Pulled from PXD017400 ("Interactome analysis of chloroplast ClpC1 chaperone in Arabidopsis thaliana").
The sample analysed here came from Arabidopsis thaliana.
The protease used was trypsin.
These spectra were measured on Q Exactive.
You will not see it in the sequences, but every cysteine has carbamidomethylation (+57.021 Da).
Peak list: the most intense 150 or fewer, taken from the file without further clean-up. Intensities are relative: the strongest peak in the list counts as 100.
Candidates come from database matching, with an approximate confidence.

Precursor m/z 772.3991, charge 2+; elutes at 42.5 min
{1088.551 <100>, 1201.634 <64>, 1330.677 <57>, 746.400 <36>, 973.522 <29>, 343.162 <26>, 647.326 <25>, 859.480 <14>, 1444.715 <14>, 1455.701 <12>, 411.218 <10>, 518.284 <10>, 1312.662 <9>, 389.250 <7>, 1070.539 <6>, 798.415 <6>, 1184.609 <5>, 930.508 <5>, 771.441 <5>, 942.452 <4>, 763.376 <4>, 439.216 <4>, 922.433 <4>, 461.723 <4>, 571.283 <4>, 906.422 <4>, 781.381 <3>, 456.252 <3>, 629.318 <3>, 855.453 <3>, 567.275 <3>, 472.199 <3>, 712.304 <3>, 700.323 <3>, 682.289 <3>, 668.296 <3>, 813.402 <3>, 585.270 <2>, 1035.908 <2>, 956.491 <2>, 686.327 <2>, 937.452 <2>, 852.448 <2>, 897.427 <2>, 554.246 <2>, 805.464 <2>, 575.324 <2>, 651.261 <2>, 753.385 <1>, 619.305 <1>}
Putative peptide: VNELDNLVEELEK
Conf.: 0.99
Chemical formula: C66H110N16O26
Error: +3.8 ppm
Backbone bonds with an ion: 9 of 12
Order not shown by the fragments: E10-K13
Marked peaks: 518.284 = y(4) | 647.326 = y(5) +E | 746.400 = y(6) +V | 859.480 = y(7) +L | 973.522 = y(8) +N | 1088.551 = y(9) +D | 1201.634 = y(10) +L | 1330.677 = y(11) +E | 1444.715 = y(12) +N | 343.162 = b(3) +VNE | 629.318 = y(5)-H2O | 956.491 = y(8)-NH3 | 1070.539 = y(9)-H2O | 1184.609 = y(10)-NH3 | 1312.662 = y(11)-H2O | 439.216 = b(4)-NH3 | 554.246 = b(5)-NH3 | 668.296 = b(6)-NH3 | 781.381 = b(7)-NH3